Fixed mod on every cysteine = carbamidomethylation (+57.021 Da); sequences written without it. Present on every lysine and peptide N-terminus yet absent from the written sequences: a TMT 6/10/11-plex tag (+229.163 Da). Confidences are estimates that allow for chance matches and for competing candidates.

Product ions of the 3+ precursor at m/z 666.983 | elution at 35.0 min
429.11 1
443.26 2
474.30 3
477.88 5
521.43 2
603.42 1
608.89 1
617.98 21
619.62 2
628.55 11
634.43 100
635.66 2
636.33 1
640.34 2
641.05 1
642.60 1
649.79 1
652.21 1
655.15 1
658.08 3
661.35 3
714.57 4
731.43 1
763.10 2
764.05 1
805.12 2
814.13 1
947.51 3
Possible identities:
1) IERQES[Phospho]SEQETPTR (0.95)
2) IERQESS[Phospho]EQETPTR (0.05)
Modifications: phosphorylation on S6 | Matched intensity: 72% | Backbone bonds with an ion: 3 of 13 | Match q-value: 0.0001 | Protein's organism: Mus musculus | Observed mass: 1997.927 Da | Order not shown by the fragments: I1-R3, Q4-E5, S7-R14
Peak assignments, assuming the first:
mz,ion
443.26,b(5)(2+)
477.88,b(6)-H3PO4(2+)
628.55,b(3)
634.43,precursor-H3PO4(3+)
661.35,precursor-H2O(3+)
714.57,b(10)-H3PO4(2+)
805.12,b(11)-H2O(2+)
947.51,y(8)

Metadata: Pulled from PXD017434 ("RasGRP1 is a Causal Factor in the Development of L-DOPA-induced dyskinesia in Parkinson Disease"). Sampled organism(s): Mus musculus. Sample details: material: striatum; treatment: L-DOPA; extract: phosphopeptide enrichment (Fe-NTA). Digestion: trypsin. Acquisition: CID on Orbitrap Fusion. Fragment masses are of low resolution, good to about 0.5 m/z.